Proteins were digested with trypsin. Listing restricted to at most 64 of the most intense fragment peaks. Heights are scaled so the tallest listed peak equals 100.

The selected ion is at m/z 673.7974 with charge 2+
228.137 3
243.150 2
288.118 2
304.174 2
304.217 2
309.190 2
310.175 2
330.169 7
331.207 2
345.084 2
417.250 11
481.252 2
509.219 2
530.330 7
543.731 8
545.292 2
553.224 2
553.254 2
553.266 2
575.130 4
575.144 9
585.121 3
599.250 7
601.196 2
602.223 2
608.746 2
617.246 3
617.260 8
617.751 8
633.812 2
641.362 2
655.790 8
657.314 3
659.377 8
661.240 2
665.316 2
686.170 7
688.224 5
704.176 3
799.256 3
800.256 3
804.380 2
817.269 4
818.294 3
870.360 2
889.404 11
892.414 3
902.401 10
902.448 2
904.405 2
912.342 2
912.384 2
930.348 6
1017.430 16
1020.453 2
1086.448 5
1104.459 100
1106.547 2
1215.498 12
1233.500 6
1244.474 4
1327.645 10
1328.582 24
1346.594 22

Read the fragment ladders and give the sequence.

Precursor m/z 673.7974, charge 2+, neutral mass 1345.580 Da.

y fragments, read from the C-terminus, starting with one water and one proton (19.018):
y? 417.250: +398.232 = unidentified residues
y? 530.330: +113.080 = L/I
y? 659.377: +129.047 = E
y? 902.401: +243.024 = Y(+79.97)
y? 1017.430: +115.029 = D
y? 1104.459: +87.029 = S
y? 1233.500: +129.041 = E
Gap between the last y ion and the whole peptide (MH+): 113.09 = L/I

From a start of one proton (1.007), the b ions read from the N-terminal end:
b? 330.169: +329.162 = unidentified residues
b? 688.224: +358.055 = unidentified residues
b? 817.269: +129.045 = E
b? 930.348: +113.079 = L/I
End of the b ladder to MH+ - H2O: 398.23 = unidentified residues

These steps get as far as LESDY(+79.97)EL[398.232], leaving the gaps open. Leu and Ile weigh the same, so both are written L.

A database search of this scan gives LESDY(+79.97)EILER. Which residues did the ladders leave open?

398.232: LER, 398.228 by calculation
Peptide mass: 1345.580 Da (calculated).

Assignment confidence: high, 99%
Fragment matches: {"y8": 1104.46, "p": 1346.59, "y7": 1017.43, "y9-H2O": 1215.50, "y3": 417.25, "y6": 902.40, "y5": 659.38, "y8-H2O++": 543.73, "y9++": 617.26, "Y(+79.97)EIL internal": 599.25, "y4": 530.33, "b3": 330.17, "y9": 1233.50, "b7": 930.35, "y8-H2O": 1086.45, "b5": 688.22, "b6": 817.27, "b6-H2O": 799.26, "y5-H2O": 641.36, "y9-NH3++": 608.75, "y7++": 509.22, "b7-H2O": 912.34, "DY(+79.97)EI internal": 601.20}